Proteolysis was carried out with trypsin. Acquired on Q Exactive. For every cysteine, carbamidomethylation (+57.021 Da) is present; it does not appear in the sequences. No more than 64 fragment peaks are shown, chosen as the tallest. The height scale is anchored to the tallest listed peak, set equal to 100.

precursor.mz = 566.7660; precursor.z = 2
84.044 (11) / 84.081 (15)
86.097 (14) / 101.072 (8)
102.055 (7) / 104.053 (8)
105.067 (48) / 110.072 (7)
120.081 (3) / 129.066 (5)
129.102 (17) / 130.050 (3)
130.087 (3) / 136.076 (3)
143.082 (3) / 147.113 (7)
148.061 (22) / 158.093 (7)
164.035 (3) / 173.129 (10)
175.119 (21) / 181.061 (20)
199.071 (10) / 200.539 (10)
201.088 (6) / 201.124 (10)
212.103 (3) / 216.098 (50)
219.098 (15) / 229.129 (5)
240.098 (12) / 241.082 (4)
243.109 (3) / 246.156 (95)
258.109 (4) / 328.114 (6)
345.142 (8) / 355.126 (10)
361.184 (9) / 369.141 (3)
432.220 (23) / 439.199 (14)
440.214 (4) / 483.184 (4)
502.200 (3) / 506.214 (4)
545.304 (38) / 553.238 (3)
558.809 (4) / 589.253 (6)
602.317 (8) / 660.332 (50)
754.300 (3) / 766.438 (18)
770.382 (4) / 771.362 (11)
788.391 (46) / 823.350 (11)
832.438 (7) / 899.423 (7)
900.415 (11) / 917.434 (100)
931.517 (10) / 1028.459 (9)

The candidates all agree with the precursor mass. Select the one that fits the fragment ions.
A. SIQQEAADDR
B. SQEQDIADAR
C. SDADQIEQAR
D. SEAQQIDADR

B: SQEQDIADAR. Counting the matched b and y ions gives 2 for A, 10 for B, 2 for C and 2 for D.

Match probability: 0.99
Assigned peaks: [(917.434, "y(8)+"), (246.156, "y(2)+"), (660.332, "y(6)+"), (216.098, "b(2)+"), (788.391, "y(7)+"), (545.304, "y(5)+"), (432.220, "y(4)+"), (175.119, "y(1)+"), (86.097, "immonium L/I"), (240.098, "internal-QE-H2O"), (771.362, "y(7)-NH3+"), (84.044, "immonium E-H2O"), (199.071, "b(2)-NH3+"), (1028.459, "y(9)-NH3+"), (361.184, "y(3)+"), (345.142, "b(3)+"), (101.072, "immonium Q"), (102.055, "immonium E"), (158.093, "y(1)-NH3+"), (899.423, "y(8)-H2O+"), (328.114, "b(3)-NH3+"), (229.129, "y(2)-NH3+"), (770.382, "y(7)-H2O+"), (258.109, "internal-QE")]